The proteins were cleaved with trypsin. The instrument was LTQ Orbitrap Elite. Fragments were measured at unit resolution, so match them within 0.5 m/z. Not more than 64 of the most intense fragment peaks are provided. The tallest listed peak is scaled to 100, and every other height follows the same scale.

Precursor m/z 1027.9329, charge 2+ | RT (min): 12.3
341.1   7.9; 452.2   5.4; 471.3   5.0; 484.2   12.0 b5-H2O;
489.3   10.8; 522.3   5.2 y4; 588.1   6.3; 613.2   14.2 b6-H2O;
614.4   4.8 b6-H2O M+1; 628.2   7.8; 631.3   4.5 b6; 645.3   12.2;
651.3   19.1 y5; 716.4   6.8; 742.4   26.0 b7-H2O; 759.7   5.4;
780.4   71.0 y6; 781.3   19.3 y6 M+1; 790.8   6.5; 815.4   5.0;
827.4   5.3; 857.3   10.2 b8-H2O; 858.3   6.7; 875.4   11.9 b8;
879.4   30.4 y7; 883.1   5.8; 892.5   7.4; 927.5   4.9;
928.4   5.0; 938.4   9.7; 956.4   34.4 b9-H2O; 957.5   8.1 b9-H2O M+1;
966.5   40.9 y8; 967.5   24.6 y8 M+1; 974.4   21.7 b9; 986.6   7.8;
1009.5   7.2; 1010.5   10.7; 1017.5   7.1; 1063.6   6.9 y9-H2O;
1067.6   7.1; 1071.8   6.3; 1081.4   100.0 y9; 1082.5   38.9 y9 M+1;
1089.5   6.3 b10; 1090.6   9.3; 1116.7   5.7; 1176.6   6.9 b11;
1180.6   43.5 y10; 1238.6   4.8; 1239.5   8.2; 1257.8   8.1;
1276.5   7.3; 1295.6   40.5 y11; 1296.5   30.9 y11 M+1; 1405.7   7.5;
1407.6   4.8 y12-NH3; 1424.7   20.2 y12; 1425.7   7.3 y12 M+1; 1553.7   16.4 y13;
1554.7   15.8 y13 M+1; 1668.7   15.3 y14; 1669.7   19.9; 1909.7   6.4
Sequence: ETGVDEEDVDSVEEM[Oxidation]EVK - 99%
Modifications: oxidation on M15
Calculated mass: 2053.8521 Da
Residues the ladder does not order: E1-V4, M15-K18